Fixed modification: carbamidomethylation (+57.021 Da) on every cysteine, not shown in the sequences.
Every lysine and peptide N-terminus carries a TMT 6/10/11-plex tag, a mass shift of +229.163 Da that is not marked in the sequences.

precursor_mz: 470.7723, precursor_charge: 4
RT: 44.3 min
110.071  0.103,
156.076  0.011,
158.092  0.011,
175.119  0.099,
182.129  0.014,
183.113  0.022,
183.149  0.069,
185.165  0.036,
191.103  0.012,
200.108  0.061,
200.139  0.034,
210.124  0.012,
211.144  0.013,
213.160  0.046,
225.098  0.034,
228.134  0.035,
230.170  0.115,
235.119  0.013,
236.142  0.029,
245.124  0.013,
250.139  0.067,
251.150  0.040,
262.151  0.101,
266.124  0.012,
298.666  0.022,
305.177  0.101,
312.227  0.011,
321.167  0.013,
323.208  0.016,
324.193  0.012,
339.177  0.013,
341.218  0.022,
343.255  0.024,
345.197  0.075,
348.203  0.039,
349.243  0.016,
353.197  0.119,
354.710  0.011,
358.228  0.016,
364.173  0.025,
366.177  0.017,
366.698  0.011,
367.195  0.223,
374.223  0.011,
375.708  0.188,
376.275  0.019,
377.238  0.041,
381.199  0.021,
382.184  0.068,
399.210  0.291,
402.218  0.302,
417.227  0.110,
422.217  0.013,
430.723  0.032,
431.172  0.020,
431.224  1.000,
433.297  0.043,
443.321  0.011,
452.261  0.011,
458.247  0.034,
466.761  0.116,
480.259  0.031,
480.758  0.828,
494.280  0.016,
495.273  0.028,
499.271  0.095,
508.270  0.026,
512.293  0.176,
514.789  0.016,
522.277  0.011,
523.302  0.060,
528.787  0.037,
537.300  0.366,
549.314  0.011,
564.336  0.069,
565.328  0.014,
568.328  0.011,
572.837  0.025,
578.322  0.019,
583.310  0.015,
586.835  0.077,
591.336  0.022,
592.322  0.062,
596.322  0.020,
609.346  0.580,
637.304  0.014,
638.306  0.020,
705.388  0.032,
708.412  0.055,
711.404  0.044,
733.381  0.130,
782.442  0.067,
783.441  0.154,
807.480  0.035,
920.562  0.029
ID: DGPPHQVLVVPLHSR
Certainty: almost certain
Precursor mass error: -1.6 ppm
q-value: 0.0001
Neutral mass: 1879.060 Da
Interpreted peaks: 431.224 -> b6++ | 480.758 -> b7++ | 609.346 -> y5 | 537.300 -> b8++ | 402.218 -> b2 | 399.210 -> y3 | 367.195 -> b5++ | 512.293 -> y4 | 733.381 -> b5 | 230.170 -> intact tag | 110.071 -> imm H | 305.177 -> y5++ | 262.151 -> y2 | 175.119 -> y1 | 499.271 -> b3 | 586.835 -> b9++ | 345.197 -> b1 | 183.149 -> int PL-CO | 382.184 -> y3-NH3 | 592.322 -> y5-NH3 | 200.108 -> y3++ | 708.412 -> y6 | 213.160 -> int VL | 251.150 -> int LH | 348.203 -> int PLH | 528.787 -> b8-NH3++ | 185.165 -> int VL-CO | 807.480 -> y7 | 228.134 -> int QV | 200.139 -> int QV-CO | 225.098 -> int HS | 705.388 -> a5 | 920.562 -> y8 | 591.336 -> y5-H2O | 341.218 -> int QVL | 381.199 -> y3-H2O | 596.322 -> b4 | 494.280 -> y4-H2O | 422.217 -> b6-H2O++ | 235.119 -> int PH | 245.124 -> y2-NH3 | 211.144 -> int PL | 266.124 -> int HQ | 191.103 -> y3-H2O++ | 374.223 -> a2 | 312.227 -> int VLV | 158.092 -> y1-NH3 | 568.328 -> a4 | 354.710 -> y6++

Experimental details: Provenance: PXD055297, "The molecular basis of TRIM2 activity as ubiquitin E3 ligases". Species listed for the study: Homo sapiens and Mus musculus. Recorded for this sample: method: TMT isobaric labelling, high pH reversed-phase fractionation, nanoLC-MS/MS DDA; fraction: fraction 11. Enzymatic digestion was performed using trypsin. These are HCD spectra.